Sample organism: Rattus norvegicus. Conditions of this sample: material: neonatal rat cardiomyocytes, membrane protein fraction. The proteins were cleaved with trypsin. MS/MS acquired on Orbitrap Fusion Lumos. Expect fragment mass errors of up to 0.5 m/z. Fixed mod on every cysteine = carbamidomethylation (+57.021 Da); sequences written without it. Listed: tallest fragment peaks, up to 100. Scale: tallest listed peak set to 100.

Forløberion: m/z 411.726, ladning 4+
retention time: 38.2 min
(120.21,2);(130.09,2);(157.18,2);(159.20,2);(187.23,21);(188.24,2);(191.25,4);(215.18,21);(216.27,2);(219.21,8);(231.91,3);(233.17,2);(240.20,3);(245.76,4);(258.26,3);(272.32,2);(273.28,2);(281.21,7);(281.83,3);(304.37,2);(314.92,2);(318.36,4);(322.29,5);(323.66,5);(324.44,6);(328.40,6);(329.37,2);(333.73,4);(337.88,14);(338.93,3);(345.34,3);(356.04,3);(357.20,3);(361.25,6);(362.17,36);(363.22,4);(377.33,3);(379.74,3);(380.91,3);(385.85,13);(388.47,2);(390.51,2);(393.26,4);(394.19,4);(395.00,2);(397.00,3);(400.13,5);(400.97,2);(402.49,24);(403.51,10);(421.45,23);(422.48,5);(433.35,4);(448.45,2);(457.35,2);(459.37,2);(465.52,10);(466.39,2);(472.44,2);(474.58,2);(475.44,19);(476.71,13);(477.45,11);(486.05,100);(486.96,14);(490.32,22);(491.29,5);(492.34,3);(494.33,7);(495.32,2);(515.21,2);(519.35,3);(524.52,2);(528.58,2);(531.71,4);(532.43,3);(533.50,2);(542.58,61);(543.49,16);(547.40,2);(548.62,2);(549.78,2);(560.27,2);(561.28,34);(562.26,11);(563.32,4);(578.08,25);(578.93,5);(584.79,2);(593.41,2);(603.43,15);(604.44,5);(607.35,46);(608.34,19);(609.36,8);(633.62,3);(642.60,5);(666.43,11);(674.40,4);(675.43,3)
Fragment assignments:
357.20,y3 +PLK
421.45,y7^2
486.05,y8^2 +E
542.58,y9^2 +L
362.17,y9^3
578.08,y10^2 +A
385.85,y10^3
361.25,b3 +KTM
490.32,b4 +E
561.28,b5 +A
674.40,b6 +L
337.88,b6^2
402.49,b7^2 +E
491.29,b4 M+1
562.26,b5 M+1
Top candidate: KTMEALEFHTVPLK 98%
PTMs: none
Explained intensity: 46%
Cleavages seen: 6 of 13
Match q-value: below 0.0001
Taxon: Rattus norvegicus
Observed mass: 1642.875 Da